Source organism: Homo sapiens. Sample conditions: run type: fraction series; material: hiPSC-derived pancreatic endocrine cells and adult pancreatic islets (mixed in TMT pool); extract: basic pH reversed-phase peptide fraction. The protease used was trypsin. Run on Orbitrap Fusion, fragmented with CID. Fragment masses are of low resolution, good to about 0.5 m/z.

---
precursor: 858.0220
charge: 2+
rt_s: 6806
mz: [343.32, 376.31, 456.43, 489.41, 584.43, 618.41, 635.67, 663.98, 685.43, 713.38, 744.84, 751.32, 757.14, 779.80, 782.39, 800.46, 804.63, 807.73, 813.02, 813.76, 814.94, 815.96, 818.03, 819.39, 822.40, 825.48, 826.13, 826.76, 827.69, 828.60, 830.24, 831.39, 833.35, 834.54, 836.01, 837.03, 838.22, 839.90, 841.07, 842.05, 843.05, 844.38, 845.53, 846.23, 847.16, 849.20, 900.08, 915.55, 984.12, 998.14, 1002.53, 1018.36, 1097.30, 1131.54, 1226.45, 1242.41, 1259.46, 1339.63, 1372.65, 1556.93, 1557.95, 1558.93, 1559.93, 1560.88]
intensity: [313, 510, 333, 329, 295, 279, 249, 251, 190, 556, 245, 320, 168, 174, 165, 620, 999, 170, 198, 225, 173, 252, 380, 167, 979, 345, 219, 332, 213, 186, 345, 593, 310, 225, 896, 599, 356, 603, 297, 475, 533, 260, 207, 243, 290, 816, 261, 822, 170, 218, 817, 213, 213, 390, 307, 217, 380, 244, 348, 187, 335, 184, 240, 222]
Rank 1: (+229.16)-LIQESPTVELK(+229.16)
Confidence: very strong, 99%
Modifications: a TMT 6/10/11-plex tag on the N-terminus and a TMT 6/10/11-plex tag on K11
Chemical formula: C72[13C]8H137N15[15N]2O23
Calculated monoisotopic mass: 1714.0282 Da
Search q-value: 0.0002
Organism: Homo sapiens
Measured neutral mass: 1714.029 Da
Annotation:
- 915.55: y6
- 1002.53: y7
- 849.20: p-H2O++
- 800.46: b5
- 713.38: b4
- 376.31: y1
- 1131.54: y8
- 1259.46: y9
- 1372.65: y10
- 456.43: b2
- 489.41: y2
- 343.32: b1
- 1226.45: b9
- 584.43: b3
- 618.41: y3
- 1339.63: b10
- 685.43: a4
- 782.39: b5-H2O